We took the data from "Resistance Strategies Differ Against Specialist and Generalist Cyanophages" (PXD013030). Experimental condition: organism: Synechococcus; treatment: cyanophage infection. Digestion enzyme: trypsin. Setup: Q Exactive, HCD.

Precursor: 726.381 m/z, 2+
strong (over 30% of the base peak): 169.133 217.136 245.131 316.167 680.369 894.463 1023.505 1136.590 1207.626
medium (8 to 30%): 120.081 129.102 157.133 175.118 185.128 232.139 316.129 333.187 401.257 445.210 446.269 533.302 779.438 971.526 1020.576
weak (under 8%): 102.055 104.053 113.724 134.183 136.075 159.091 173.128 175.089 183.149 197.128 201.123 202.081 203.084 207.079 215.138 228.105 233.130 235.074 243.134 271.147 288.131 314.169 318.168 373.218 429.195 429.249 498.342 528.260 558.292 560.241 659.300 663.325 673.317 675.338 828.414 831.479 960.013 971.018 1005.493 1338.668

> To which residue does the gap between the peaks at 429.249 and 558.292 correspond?
The residue matching the gap of 129.043 is glutamate (E), residue mass 129.043.

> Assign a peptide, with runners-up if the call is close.
LMAIEDVFSITGR
ID confidence: 0.99

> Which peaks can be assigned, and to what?
m/z 102.06: imm E
m/z 104.05: imm M
m/z 120.08: imm F
m/z 157.13: int. AI-CO
m/z 173.13: int. SI-CO
m/z 175.09: int. MA-CO
m/z 175.12: y(1)+
m/z 185.13: int. AI
m/z 197.13: int. IT-H2O
m/z 201.12: int. SI
m/z 203.08: int. MA
m/z 215.14: int. IT
m/z 217.14: a(2)+
m/z 232.14: y(2)+
m/z 243.13: int. IE
m/z 245.13: b(2)+
m/z 314.17: int. AIE
m/z 316.17: b(3)+
m/z 333.19: y(3)+
m/z 401.26: a(4)+
m/z 429.20: int. AIED
m/z 429.25: b(4)+
m/z 445.21: int. MAIE
m/z 446.27: y(4)+
m/z 533.30: y(5)+
m/z 558.29: b(5)+
m/z 673.32: b(6)+
m/z 680.37: y(6)+
m/z 779.44: y(7)+
m/z 894.46: y(8)+
m/z 1005.49: y(9)-H2O+
m/z 1023.51: y(9)+
m/z 1136.59: y(10)+
m/z 1207.63: y(11)+
m/z 1338.67: y(12)+

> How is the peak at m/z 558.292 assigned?
m/z 558.292 corresponds to b(5)+, i.e. the first 5 residues (LMAIE), charge 1+.

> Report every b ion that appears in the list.
b2, b3, b4, b5 and b6.

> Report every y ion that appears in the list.
y1, y2, y3, y4, y5, y6, y7, y8, y9, y10, y11 and y12.

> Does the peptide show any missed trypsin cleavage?
It has none.